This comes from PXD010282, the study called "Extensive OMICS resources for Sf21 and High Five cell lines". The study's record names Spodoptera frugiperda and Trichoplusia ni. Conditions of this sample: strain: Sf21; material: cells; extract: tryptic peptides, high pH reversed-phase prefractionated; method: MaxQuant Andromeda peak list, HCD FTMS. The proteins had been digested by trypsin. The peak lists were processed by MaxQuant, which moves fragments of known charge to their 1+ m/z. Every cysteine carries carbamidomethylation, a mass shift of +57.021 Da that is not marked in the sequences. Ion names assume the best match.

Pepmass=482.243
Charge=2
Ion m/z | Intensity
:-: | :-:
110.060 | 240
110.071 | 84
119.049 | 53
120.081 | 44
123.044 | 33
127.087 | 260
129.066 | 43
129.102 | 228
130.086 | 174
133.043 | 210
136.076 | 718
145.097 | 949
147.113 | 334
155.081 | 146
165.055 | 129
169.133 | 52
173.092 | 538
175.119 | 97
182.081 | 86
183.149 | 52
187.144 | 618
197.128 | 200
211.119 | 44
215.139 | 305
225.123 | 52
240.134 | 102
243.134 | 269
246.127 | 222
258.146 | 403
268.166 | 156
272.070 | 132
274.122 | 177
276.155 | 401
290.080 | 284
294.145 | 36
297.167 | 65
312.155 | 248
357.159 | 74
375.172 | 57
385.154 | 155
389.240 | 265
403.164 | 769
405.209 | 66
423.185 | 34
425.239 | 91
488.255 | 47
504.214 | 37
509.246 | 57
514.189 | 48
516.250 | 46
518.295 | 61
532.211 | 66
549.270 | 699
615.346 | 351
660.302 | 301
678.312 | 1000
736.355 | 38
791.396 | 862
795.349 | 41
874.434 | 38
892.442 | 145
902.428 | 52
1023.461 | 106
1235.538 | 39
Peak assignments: 147.113 y1 +K | 276.155 y2 +E | 389.240 y3 +I | 549.270 y4 +C | 678.312 y5 +E | 791.396 y6 +L | 892.442 y7 +T | 173.092 b2 +AT | 129.102 y1-H2O | 130.086 y1-NH3 | 258.146 y2-H2O | 660.302 y5-H2O | 874.434 y7-H2O | 155.081 b2-H2O | 268.166 b3-H2O | 145.097 a2 | 187.144 int(TL-CO) | 197.128 int(TL-H2O) | 215.139 int(TL) | 225.123 int(LE-H2O) | 243.134 int(LE) | 246.127 int(CI-CO) | 272.070 int(EC-H2O) | 274.122 int(CI) | 290.080 int(EC) | 385.154 int(LEC-H2O) | 403.164 int(LEC) | 504.214 int(TLEC) | 516.250 int(LECI) | 133.043 imm C(cam)
Assignment: ATLECIEK (secure, 99%)
Elemental formula: C40H70N10O15S
Intensity explained: 74%
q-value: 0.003
Measured neutral mass: 962.471 Da
Order not fixed by the main ion series: none